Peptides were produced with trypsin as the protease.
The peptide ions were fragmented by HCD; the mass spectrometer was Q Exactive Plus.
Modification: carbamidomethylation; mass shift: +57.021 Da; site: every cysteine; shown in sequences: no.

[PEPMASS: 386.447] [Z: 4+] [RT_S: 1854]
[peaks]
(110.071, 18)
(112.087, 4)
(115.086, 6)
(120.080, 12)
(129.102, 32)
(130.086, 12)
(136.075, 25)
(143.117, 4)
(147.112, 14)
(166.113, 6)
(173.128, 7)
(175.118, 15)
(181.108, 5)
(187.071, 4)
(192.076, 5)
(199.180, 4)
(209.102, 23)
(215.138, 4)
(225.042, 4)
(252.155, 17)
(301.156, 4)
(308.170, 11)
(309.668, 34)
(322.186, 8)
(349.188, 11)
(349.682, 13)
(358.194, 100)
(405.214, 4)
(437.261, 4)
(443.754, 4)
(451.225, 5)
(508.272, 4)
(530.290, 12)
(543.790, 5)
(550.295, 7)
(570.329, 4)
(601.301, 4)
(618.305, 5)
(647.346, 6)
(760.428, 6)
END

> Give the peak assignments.
ion	m/z
Imm-H	110.071
Imm-R-NH3	112.087
Imm-Y	136.075
a2	143.117
y1	175.118
int AH-CO	181.108
int AH	209.102
y4++	252.155
y5-NH3++	301.156
b3	308.170
y5++	309.668
int AHI	322.186
y6-H2O++	349.188
y6-NH3++	349.682
y6++	358.194
int AHIE	451.225
b5	550.295
y5-NH3	601.301
y10++	618.305

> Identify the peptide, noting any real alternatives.
VAHIEYDPN[+0.9840]RTAR
Est. probability: 98%
Lower-ranked matches: none